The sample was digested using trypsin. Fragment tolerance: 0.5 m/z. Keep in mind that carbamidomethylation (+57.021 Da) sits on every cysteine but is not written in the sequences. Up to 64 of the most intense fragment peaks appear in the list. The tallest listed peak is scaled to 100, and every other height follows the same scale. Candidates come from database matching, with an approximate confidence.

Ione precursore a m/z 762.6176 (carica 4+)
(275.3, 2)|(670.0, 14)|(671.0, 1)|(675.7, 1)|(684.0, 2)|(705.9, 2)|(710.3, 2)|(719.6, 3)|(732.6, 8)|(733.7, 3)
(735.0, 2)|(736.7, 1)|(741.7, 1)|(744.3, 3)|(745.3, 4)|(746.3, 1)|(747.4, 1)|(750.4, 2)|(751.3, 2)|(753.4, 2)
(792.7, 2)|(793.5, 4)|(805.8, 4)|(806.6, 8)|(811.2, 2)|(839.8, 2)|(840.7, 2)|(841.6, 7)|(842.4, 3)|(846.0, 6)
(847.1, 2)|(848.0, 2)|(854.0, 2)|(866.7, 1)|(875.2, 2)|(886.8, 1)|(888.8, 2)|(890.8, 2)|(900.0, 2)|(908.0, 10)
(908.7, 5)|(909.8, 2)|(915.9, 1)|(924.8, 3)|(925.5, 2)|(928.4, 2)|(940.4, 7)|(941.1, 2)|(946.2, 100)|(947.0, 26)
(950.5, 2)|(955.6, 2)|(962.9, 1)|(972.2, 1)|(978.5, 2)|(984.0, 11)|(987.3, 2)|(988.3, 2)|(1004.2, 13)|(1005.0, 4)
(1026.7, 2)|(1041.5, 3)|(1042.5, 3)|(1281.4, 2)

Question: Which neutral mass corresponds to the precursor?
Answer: 3046.441 Da, where the mass equals 4 times (m/z − 1.00728).

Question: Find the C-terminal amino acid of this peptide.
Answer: K = lysine.

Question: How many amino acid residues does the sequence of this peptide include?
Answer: Length: 26 residues.

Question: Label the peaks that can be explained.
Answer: 732.6 is y12 2+, 805.8 is y13 2+ +F, 841.6 is y14 2+ +A, 955.6 is y16 2+ +EV, 1004.2 is y17 2+ +P, 670.0 is y17 3+, 908.0 is y23 3+, 946.2 is y24 3+ +N, 1041.5 is b9, 684.0 is b12 2+ +PEV, 719.6 is b13 2+ +A

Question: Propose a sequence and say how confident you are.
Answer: VLNGEYDHIPEVAFYM(ox)VGHIEEVDQK (0.99)

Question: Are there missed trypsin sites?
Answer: It has none.